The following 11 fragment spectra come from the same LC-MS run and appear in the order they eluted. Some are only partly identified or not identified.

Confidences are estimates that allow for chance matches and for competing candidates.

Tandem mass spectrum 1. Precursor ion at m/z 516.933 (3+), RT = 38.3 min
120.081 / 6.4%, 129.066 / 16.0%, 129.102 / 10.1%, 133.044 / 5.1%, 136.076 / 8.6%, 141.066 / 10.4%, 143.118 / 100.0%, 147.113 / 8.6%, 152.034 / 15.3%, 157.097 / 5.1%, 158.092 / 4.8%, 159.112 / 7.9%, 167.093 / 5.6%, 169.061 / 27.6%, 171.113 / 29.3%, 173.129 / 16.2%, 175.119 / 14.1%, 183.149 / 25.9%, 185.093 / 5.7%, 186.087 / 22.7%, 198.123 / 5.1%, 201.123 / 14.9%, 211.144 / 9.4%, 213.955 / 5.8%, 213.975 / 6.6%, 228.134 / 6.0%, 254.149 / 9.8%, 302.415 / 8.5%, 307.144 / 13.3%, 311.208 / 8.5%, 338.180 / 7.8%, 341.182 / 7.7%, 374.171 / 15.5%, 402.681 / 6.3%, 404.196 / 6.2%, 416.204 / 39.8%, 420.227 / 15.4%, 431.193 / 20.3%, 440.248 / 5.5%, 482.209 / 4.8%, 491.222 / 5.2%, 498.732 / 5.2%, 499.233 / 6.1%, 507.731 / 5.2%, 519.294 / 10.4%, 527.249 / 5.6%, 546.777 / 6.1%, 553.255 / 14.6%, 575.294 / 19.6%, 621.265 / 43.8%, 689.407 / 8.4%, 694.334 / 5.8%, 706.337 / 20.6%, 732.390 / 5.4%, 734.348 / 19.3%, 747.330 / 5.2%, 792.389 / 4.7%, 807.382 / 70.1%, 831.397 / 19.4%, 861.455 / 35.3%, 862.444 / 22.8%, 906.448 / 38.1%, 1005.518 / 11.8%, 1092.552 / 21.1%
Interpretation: GQGTLSVVTMYH(cam)AK
Conf.: fair
Next best: none found
Identified fragments:
147.11	y_1
575.29	y_4
706.34	y_5
807.38	y_6
404.20	y_6 2+
906.45	y_7
1005.52	y_8
1092.55	y_9
546.78	y_9 2+
186.09	b_2
129.10	y_1-H2O
201.12	y_2-NH3
169.06	b_2-NH3
527.25	b_6-NH3
158.09	a_2
136.08	imm Y

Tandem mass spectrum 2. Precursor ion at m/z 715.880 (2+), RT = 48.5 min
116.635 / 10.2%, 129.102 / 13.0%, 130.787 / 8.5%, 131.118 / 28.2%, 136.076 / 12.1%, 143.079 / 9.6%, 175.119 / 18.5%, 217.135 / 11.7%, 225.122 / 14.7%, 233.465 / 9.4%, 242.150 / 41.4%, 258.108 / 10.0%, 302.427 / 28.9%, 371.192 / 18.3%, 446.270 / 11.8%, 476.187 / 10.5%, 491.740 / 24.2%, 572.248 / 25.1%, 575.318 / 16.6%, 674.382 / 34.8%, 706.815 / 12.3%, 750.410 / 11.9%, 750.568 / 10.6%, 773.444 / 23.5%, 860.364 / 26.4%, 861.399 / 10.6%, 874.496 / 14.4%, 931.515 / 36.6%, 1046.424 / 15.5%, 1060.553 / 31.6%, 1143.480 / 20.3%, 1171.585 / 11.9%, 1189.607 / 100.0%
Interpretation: IQEEGTVVELTGR
Conf.: firm
Next best: none found
Theoretical neutral mass: 1429.7413 Da; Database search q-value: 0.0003
Identified fragments:
175.12	y_1
446.27	y_4
575.32	y_5
674.38	y_6
773.44	y_7
874.50	y_8
931.52	y_9
1060.55	y_10
1189.61	y_11
242.15	b_2
371.19	b_3
1171.59	y_11-H2O
225.12	b_2-NH3
258.11	int. QE

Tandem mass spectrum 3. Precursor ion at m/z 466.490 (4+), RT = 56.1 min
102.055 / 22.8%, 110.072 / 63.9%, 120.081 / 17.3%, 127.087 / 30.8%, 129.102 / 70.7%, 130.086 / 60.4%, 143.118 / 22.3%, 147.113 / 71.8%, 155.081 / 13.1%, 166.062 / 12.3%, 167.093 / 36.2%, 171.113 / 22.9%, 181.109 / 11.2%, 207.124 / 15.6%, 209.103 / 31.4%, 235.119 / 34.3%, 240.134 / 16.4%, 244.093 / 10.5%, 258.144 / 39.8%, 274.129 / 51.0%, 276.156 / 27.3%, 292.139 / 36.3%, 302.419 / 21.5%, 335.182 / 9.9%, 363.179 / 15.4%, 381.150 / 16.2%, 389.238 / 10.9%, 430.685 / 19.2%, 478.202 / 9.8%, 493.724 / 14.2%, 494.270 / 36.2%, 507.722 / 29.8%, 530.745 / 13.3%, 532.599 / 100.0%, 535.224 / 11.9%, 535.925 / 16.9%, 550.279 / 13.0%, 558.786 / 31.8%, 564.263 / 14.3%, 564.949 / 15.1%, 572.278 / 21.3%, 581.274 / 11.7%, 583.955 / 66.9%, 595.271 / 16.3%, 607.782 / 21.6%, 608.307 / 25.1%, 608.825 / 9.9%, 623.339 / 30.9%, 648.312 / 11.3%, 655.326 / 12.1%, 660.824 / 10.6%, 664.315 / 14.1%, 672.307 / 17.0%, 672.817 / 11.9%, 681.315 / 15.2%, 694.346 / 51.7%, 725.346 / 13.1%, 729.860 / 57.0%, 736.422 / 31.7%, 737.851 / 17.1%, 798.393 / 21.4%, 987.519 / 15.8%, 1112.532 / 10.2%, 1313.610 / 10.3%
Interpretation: LGPHAGDVEGH(cam)LSFLEK
Conf.: fair
Next best: none found
Identified fragments:
147.11	y_1
276.16	y_2
389.24	y_3
623.34	y_5
736.42	y_6
987.52	y_8
494.27	y_8 2+
558.79	y_9 2+
694.35	y_12 2+
729.86	y_13 2+
798.39	y_14 2+
532.60	y_14 3+
564.95	y_15 3+
583.96	y_16 3+
171.11	b_2
648.31	b_7
564.26	b_11 2+
664.32	b_13 2+
737.85	b_14 2+
129.10	y_1-H2O
130.09	y_1-NH3
258.14	y_2-H2O
550.28	y_9-NH3 2+
655.33	b_13-H2O 2+
143.12	a_2
127.09	int. GP-CO
155.08	int. GP
181.11	int. HA-CO
207.12	int. PH-CO
209.10	int. HA
235.12	int. PH
244.09	int. AGD
292.14	int. GPH
363.18	int. GPHA
381.15	int. EGH(cam)
478.20	int. PHAGD
102.06	imm E
110.07	imm H
120.08	imm F

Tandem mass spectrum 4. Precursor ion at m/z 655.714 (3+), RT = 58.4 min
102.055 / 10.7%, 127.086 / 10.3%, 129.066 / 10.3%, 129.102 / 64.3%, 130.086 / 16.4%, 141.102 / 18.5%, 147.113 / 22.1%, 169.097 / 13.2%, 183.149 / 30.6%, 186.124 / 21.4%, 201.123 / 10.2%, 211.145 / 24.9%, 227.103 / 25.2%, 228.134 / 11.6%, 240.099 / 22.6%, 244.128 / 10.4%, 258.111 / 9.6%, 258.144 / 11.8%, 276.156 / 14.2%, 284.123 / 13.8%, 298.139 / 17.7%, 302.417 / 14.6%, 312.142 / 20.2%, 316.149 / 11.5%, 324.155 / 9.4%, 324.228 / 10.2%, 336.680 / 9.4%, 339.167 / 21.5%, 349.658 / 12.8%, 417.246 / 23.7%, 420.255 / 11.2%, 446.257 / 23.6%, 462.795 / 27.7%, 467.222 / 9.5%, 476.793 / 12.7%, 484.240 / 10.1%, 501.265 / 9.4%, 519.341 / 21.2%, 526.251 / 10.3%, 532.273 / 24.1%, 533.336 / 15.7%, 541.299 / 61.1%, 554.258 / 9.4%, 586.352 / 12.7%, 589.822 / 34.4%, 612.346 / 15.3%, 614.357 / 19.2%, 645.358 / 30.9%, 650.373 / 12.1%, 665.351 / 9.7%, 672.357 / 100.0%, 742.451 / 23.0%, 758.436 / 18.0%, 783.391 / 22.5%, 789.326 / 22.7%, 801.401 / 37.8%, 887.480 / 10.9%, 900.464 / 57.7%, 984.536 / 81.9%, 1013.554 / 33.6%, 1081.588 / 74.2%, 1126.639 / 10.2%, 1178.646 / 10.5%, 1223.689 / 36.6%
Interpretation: K(cam)DTVIKPLLVEPEGLEK
Conf.: tentative
Next best: (cam)-KDTVIKPLLVEPEGLEK [speculative]
The site of the modification is ambiguous.
Identified fragments, taking the likeliest candidate:
147.11	y_1
276.16	y_2
446.26	y_4
672.36	y_6
336.68	y_6 2+
801.40	y_7
900.46	y_8
1013.55	y_9
1126.64	y_10
1223.69	y_11
612.35	y_11 2+
501.27	b_4
614.36	b_5
742.45	b_6
420.26	b_7 2+
476.79	b_8 2+
533.34	b_9 2+
129.10	y_1-H2O
130.09	y_1-NH3
258.14	y_2-H2O
783.39	y_7-H2O
284.12	b_2-NH3
484.24	b_4-NH3
586.35	a_5
298.14	int. DTV-H2O
316.15	int. DTV
324.23	int. PLL
526.25	int. PEGLE
102.06	imm E

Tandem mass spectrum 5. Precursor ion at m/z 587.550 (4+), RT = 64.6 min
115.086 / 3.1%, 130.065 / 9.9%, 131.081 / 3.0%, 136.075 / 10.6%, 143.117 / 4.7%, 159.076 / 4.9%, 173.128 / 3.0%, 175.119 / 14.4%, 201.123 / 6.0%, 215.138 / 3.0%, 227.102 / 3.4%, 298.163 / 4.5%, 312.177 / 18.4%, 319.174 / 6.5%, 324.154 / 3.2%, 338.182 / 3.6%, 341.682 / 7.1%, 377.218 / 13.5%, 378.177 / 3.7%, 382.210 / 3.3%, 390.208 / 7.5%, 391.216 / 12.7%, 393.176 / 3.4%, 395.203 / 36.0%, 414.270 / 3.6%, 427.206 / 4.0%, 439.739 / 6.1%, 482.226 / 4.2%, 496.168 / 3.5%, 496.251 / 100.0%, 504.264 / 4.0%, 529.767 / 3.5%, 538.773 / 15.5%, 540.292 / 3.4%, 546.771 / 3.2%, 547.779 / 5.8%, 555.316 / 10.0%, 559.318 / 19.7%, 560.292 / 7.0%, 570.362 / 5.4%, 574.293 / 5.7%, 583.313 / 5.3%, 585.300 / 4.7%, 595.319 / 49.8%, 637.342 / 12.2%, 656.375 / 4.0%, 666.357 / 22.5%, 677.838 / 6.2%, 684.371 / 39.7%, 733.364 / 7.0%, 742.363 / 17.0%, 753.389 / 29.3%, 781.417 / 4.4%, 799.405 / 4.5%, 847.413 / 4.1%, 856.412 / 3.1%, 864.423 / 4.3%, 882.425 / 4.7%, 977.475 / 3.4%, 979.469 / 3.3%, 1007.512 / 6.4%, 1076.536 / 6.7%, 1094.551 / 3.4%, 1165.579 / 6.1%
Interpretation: EGAIH(cam)REELVYELNPLDHR
Conf.: tentative
Next best: EGAIHREE(cam)LVYELNPLDHR [speculative]; EGAIHRE(cam)ELVYELNPLDHR [speculative]; E(cam)GAIHREELVYELNPLDHR [speculative]
The site of the modification is ambiguous.
Identified fragments, taking the likeliest candidate:
175.12	y_1
312.18	y_2
427.21	y_3
540.29	y_4
637.34	y_5
319.17	y_5 2+
979.47	b_8
546.77	b_9 2+
677.84	b_11 2+
742.36	b_12 2+
733.36	y_6-H2O
847.41	b_14-NH3 2+
159.08	a_2
136.08	imm Y

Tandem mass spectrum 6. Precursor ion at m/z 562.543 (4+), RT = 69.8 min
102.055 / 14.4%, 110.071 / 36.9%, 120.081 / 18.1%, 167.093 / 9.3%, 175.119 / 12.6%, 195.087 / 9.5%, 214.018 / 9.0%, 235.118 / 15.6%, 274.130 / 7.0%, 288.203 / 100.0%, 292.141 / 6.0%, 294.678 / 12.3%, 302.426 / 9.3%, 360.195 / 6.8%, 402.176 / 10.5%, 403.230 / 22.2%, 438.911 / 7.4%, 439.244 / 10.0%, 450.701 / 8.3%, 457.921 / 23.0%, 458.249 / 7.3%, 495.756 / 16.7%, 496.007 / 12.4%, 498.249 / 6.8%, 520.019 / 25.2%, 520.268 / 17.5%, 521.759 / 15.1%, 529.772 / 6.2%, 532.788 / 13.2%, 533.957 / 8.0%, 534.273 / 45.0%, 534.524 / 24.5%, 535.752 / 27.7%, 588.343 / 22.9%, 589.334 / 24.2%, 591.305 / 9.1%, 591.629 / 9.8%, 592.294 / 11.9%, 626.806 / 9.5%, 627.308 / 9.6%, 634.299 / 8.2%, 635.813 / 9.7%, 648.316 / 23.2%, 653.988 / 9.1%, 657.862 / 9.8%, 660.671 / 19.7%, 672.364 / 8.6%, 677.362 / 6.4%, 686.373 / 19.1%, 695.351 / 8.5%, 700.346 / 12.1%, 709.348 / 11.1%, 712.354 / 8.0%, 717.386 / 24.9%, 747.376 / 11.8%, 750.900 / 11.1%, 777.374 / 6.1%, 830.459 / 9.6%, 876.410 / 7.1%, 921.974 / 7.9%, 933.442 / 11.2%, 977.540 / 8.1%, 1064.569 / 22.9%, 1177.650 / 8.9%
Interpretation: LGPHAGDVEGHLSFLEK(cam)DLR
Conf.: good
Next best: none found
Theoretical neutral mass: 2246.1444 Da; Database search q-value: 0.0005
Identified fragments:
175.12	y_1
288.20	y_2
403.23	y_3
588.34	y_4
294.68	y_4 2+
717.39	y_5
830.46	y_6
977.54	y_7
1064.57	y_8
532.79	y_8 2+
1177.65	y_9
589.33	y_9 2+
657.86	y_10 2+
438.91	y_10 3+
686.37	y_11 2+
457.92	y_11 3+
750.90	y_12 2+
533.96	y_13 3+
591.31	y_15 3+
921.97	y_16 2+
660.67	y_17 3+
495.76	y_17 4+
520.02	y_18 4+
534.27	y_19 4+
648.32	b_7
747.38	b_8
876.41	b_9
933.44	b_10
535.75	b_11 2+
592.29	b_12 2+
635.81	b_13 2+
709.35	b_14 2+
653.99	b_18 3+
677.36	y_11-H2O 2+
458.25	b_5-H2O
626.81	b_13-H2O 2+
700.35	b_14-H2O 2+
167.09	int. GH-CO
195.09	int. GH
235.12	int. PH
292.14	int. GPH
102.06	imm E
110.07	imm H
120.08	imm F
439.24	y_10 3+ isotope
496.01	y_17 4+ isotope
520.27	y_18 4+ isotope
534.52	y_19 4+ isotope
627.31	b_13-H2O 2+ isotope

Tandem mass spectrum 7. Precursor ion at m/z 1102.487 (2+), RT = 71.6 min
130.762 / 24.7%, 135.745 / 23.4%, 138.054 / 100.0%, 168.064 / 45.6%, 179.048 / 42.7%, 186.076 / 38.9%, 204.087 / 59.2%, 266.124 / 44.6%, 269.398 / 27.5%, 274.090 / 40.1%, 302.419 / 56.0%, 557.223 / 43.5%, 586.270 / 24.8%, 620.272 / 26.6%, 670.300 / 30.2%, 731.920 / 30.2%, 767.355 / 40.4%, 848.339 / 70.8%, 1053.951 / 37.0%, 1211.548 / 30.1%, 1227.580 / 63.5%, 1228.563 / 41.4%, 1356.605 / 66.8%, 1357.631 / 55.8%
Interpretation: HQPQEFPTYVEPTNDEIC(cam)
Conf.: good
Next best: none found
Theoretical neutral mass: 2202.9528 Da; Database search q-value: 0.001
Identified fragments:
179.05	y_1
848.34	y_7
266.12	b_2
620.27	b_5
767.36	b_6
1227.58	b_10
1356.61	b_11
670.30	b_11-NH3 2+

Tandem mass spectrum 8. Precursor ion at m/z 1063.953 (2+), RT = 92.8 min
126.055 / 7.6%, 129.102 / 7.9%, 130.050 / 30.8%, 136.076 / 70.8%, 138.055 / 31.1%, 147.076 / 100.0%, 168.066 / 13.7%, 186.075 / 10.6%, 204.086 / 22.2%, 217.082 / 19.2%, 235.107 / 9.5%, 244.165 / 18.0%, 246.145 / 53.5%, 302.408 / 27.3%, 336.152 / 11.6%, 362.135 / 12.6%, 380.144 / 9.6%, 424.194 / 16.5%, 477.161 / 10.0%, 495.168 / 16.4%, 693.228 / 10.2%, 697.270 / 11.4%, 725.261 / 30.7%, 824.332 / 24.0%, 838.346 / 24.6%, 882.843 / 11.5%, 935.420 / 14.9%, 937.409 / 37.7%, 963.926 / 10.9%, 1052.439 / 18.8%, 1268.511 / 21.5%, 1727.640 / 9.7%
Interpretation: GNDDHWIVDTDYDTYAVQ
Conf.: good
Next best: none found
Theoretical neutral mass: 2125.8865 Da; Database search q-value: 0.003
Identified fragments:
147.08	y_1
246.15	y_2
725.26	b_6
838.35	b_7
937.41	b_8
1052.44	b_9
1268.51	b_11
824.33	b_14 2+
130.05	y_1-NH3
697.27	a_6
217.08	int. DT
235.11	int. YA
336.15	int. TYA
362.14	int. TDY-H2O
380.14	int. TDY
495.17	int. DTDY
136.08	imm Y

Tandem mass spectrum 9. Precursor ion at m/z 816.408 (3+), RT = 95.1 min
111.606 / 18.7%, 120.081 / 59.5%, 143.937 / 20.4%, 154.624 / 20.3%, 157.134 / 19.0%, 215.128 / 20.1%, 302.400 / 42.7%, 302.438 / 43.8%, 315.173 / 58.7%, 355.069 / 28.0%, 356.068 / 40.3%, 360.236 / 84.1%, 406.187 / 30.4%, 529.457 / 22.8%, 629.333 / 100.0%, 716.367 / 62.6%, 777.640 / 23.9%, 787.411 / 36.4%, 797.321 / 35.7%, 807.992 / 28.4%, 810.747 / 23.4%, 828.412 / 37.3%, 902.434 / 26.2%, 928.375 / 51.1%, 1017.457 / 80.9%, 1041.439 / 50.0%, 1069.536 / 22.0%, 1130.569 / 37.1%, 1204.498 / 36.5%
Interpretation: DKDQEVLLQTFLDDASPGDK(cam)R
Conf.: tentative
Next best: none found
Identified fragments:
360.24	y_2
629.33	y_5
315.17	y_5 2+
716.37	y_6
787.41	y_7
902.43	y_8
1017.46	y_9
828.41	b_7
1069.54	b_9
120.08	imm F

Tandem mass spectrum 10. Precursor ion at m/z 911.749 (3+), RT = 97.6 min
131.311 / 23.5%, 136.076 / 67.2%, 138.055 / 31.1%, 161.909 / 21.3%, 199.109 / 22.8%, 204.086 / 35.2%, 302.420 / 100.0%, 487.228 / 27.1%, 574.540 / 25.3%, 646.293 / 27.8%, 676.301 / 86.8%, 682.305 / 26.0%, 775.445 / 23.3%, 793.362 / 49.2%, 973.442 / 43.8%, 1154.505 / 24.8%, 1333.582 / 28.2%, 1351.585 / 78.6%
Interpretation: (+26)-HQPQEFPTYVEPTNDEIC(cam)EAFR
Conf.: tentative
Next best: none found
Identified fragments:
682.31	y_5
1351.59	y_11
676.30	y_11 2+
646.29	b_5
793.36	b_6
1154.51	b_9
1333.58	y_11-H2O
973.44	b_8-H2O
487.23	b_8-H2O 2+
199.11	int. PT
136.08	imm Y

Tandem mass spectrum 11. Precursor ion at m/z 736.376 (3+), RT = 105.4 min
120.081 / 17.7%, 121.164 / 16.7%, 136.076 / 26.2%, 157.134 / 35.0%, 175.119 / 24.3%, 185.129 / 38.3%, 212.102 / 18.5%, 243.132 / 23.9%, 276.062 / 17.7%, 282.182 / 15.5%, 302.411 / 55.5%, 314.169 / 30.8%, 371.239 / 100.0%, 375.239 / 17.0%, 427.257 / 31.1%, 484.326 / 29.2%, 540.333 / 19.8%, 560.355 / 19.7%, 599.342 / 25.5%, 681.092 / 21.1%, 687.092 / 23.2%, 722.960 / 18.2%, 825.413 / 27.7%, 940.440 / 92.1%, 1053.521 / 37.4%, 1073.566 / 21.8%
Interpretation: ALEILQEEDLIDED(-h2o)DIPVR
Conf.: tentative
Next best: ALEILQEEDLIDE(-h2o)DDIPVR [speculative]; ALEILQEEDLIDEDD(-h2o)IPVR [speculative]; ALEILQEEDLID(-h2o)EDDIPVR [speculative]
The site of the modification is ambiguous.
Identified fragments, taking the likeliest candidate:
175.12	y_1
371.24	y_3
484.33	y_4
599.34	y_5
825.41	y_7
940.44	y_8
1053.52	y_9
185.13	b_2
314.17	b_3
427.26	b_4
540.33	b_5
157.13	a_2
243.13	int. LE

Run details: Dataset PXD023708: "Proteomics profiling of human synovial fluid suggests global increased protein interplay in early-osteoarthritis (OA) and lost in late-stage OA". The sample comes from Homo sapiens. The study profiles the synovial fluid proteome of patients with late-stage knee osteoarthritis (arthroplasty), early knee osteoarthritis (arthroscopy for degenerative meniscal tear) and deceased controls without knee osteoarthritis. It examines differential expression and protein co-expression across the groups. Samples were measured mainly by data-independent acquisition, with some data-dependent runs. Sample conditions: material: synovial fluid; clinical group: knee osteoarthritis. Cleaved with trypsin. The instrument was Q Exactive HF-X, and the fragmentation method was HCD.